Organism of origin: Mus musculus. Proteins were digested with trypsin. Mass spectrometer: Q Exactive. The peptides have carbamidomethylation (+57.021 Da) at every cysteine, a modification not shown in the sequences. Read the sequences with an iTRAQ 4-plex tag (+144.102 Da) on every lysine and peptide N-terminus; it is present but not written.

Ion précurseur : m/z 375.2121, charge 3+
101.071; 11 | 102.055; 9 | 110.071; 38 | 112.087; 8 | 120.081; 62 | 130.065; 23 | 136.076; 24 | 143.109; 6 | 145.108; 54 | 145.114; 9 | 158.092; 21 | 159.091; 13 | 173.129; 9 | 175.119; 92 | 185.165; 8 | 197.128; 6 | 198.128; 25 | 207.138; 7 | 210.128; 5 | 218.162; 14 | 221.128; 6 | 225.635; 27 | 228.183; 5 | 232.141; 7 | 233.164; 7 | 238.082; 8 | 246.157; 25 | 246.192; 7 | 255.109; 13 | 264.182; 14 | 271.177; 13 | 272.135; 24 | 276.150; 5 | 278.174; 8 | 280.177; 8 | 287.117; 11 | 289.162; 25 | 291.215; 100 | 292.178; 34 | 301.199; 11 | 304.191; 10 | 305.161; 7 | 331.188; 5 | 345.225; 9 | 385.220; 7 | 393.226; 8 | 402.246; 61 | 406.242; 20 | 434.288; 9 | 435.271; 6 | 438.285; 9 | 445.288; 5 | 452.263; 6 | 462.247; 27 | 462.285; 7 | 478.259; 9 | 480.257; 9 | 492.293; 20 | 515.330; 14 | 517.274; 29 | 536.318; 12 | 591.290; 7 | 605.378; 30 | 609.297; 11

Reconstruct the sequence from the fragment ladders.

Since the precursor at m/z 375.2121 has charge 3+, its neutral mass is 1122.614 Da.

y series, read from the C-terminus, starting from water plus a proton (19.018):
y1 175.119: +156.101 = R
y2 289.162: +114.043 = N
y3 402.246: +113.084 = L/I
y4 515.330: +113.084 = L/I
Gap between the last y ion and the whole peptide (MH+): 608.29 = a stretch of undetermined residues

b series, read from the N-terminus, beginning at a proton (1.007):
b1 246.157: +245.150 = T with the terminal +144.10
b2 393.226: +147.069 = F
b3 480.257: +87.031 = S
b4 609.297: +129.040 = E

The peptide that matches is TFSEILNR, with a calculated mass of 1122.616 Da. The masses do not tell L from I, so that choice is not read from the ladders.

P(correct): 99%
Peak identities:
y1	175.119
Imm-F	120.081
y3	402.246
intact tag	145.108
b3-H2O	462.247
y2	289.162
b1	246.157
y2-NH3	272.135
y1-NH3	158.092
a1	218.162
y4	515.330
b4	609.297
Imm-E	102.055
b3	480.257
b2	393.226
Imm-R-NH3	112.087
b4-H2O	591.290
y3-NH3	385.220
a3	452.263